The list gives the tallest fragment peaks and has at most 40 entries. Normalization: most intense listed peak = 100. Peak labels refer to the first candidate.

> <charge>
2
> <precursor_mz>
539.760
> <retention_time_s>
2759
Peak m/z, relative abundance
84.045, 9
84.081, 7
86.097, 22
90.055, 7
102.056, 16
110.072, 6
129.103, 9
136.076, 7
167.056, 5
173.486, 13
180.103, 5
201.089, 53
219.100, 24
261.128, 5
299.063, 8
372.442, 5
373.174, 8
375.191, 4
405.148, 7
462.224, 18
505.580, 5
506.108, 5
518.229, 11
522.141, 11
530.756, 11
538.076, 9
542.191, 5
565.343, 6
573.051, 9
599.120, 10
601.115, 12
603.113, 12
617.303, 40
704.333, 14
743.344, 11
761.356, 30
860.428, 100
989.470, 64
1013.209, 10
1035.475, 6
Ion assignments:
b8+: 860.428
b9+: 989.470
y2-H2O+: 201.089
b5+: 617.303
b7+: 761.356
y2+: 219.100
Imm-L/I: 86.097
y5+: 462.224
Imm-E: 102.056
b6+: 704.333
b7-H2O+: 743.344
prec-H2O++: 530.756
b4+: 518.229
Imm-E-H2O: 84.045
internal-SGVE: 373.174
internal-M(ox)EQ: 405.148
y1+: 90.055
b2+: 261.128
y4+: 375.191
Peptide: LM(ox)EQVSGVEA
Conf.: 0.99
PTMs: oxidation on M2
Molecular formula: C44H75N11O18S
Matched intensity: 73%
Bonds covered: 7 of 9
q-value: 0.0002
Precursor neutral mass: 1077.505 Da
Order taken from the database: L1-M2, E3-Q4

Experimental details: Organism(s): Homo sapiens. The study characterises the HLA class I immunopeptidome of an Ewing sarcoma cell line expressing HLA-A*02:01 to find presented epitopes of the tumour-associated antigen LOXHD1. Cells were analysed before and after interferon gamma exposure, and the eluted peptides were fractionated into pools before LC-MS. Sample conditions: run type: fraction series; strain: SK-N-MC expressing HLA-A*02:01; material: cells; health: Ewing sarcoma; treatment: untreated; extract: HLA class I peptides (bb7.2 immunoprecipitation); fraction: 4. The analysis was done without digesting the sample with a protease. Measurements were performed with Orbitrap Fusion as the instrument.